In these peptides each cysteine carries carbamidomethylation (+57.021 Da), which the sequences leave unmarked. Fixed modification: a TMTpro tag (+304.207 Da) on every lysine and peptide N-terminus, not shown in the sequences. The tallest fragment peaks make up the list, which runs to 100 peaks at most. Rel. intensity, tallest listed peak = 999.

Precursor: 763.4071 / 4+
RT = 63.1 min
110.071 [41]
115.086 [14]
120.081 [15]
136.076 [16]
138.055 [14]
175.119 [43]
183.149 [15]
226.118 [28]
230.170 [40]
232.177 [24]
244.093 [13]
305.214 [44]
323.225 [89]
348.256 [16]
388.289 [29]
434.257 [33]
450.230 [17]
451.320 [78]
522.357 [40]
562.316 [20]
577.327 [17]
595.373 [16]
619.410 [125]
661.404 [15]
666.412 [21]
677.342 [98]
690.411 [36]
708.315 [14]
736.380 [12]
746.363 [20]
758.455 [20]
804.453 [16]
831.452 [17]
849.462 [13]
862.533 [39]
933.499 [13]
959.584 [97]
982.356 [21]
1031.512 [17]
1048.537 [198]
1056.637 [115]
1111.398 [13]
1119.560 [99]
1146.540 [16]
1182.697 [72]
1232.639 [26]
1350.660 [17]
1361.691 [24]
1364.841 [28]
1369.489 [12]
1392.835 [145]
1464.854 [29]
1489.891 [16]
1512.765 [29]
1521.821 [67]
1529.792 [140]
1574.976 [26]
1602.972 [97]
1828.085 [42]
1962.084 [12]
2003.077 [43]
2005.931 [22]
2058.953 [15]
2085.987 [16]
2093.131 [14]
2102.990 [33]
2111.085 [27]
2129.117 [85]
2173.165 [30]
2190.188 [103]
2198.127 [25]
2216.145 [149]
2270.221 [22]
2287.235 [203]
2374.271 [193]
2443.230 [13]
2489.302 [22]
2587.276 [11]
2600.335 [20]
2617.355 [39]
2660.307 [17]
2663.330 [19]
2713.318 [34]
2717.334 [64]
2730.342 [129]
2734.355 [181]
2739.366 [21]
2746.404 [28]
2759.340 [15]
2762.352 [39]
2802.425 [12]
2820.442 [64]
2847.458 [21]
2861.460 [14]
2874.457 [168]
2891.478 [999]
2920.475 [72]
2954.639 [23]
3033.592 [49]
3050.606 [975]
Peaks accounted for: 175.119 is y1 +R | 450.230 is y4 +TSS | 708.315 is y6 +EE | 1048.537 is y9 +AIR | 1529.792 is y14 | 1962.084 is y15 +K | 2093.131 is y16 +M | 2190.188 is y17 +P | 2287.235 is y18 +P | 2374.271 is y19 +S | 2489.302 is y20 +D | 2617.355 is y21 +Q | 434.257 is b1 +E | 562.316 is b2 +Q | 677.342 is b3 +D | 1521.821 is b8 | 2003.077 is b13 | 1031.512 is y9-NH3 | 1146.540 is y10-NH3 | 1512.765 is y14-NH3 | 2173.165 is y17-NH3 | 2270.221 is y18-NH3 | 2600.335 is y21-NH3 | 746.363 is b4-H2O | 3050.606 is parent | 661.404 is int. PMK | 758.455 is int. PPMK | 305.214 is tag ion
Proposed sequence: EQDSPPMKPGVLDAIREETSSR (prob. 0.99)
Monoisotopic mass: 3049.5999 Da
Precursor mass error: -0.2 ppm
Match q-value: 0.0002
Protein match: Reticulon-1 (Rtn1, Q64548)
Protein positions: 482-503
Organism: Rattus norvegicus
Precursor neutral mass: 3049.599 Da
Residues the ladder does not order: P9-D13, A14-R16, T19-S21

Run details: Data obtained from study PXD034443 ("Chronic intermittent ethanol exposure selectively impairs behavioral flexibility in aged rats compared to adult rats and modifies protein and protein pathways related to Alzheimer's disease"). The biological source of the sample is Rattus norvegicus. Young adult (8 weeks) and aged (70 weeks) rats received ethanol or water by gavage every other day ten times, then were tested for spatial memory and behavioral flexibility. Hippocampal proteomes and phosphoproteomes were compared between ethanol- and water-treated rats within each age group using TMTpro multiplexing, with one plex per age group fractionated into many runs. Sample conditions: material: hippocampus; time: aged (70 weeks old at start); tmt mix: ethanol gavage and water gavage rats; fraction: 21. The protein sample was treated with trypsin for digestion. Instrument of acquisition: Q Exactive HF.